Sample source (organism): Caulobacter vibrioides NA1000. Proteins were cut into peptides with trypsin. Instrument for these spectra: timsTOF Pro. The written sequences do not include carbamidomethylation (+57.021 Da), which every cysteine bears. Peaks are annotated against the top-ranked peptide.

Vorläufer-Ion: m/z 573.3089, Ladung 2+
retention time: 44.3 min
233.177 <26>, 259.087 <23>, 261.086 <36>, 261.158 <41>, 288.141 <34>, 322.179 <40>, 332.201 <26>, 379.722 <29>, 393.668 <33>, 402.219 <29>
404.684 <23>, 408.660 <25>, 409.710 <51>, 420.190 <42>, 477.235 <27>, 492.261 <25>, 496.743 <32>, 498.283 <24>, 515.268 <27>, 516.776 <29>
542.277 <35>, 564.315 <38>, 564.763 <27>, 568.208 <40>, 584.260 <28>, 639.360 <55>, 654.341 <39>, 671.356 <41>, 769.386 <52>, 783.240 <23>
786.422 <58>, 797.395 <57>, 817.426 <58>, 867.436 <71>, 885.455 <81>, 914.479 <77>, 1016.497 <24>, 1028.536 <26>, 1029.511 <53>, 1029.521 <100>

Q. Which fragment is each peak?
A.
b2: 261.158
b3: 332.201
y9++: 516.776
b6: 639.360
b7: 786.422
y7-NH3: 797.395
y8: 885.455
b8: 914.479
b9: 1028.536

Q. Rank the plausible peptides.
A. LFALHGFQNV [99%]

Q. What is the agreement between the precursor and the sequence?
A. theoretical_mz=573.3087; error=+0.3 ppm.

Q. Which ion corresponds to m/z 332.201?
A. Peak m/z 332.201 -> b3: the first 3 residues (LFA), charge 1+.

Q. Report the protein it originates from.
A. TetR-family transcriptional regulator (CCNA_02161, A0A0H3C9Q1), residues 33 to 42.